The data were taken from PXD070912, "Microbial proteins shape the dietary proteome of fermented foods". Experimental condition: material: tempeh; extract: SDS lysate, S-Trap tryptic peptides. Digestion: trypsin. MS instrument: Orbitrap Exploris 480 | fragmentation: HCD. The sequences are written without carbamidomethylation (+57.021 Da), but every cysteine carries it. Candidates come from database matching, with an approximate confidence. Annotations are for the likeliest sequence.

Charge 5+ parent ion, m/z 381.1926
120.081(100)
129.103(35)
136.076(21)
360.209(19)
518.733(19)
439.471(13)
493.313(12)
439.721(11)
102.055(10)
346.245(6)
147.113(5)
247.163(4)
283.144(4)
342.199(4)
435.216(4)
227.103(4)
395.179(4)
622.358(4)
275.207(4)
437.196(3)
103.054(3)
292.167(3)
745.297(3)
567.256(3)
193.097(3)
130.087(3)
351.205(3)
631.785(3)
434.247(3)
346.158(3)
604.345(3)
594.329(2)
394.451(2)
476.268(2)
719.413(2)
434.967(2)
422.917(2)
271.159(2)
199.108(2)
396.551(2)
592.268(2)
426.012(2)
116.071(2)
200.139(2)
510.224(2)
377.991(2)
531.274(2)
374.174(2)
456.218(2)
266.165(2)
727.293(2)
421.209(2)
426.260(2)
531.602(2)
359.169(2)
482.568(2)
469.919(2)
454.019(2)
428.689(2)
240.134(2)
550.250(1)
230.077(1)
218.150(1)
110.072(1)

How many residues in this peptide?
15 residues long.

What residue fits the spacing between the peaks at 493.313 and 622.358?
The residue matching the gap of 129.045 is glutamate (E), residue mass 129.043.

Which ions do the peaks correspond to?
imm F at 120.081, y1-H2O at 129.103, imm Y at 136.076, y6 2+ at 360.209, y4 at 493.313, imm E at 102.055, y3 at 346.245, y1 at 147.113, y4 2+ at 247.163, a2 at 283.144, internal-PE at 227.103, b9 3+ at 395.179, y5 at 622.358, y2 at 275.207, internal-YK at 292.167, y1-NH3 at 130.087, y6-H2O 2+ at 351.205, b10-H2O 2+ at 631.785, y5-H2O at 604.345, y6 at 719.413, internal-PE-CO at 199.108, b9 2+ at 592.268, internal-AK at 200.139, y13 3+ at 531.274, internal-PEF at 374.174, internal-YKE at 421.209, internal-YKEE at 550.250, internal-ND at 230.077

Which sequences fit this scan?
FYKEEEKNDPEFAKK - 0.99

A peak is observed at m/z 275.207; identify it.
The peak at m/z 275.207 is assigned to y2, which represents the last 2 residues (KK), charge 1+.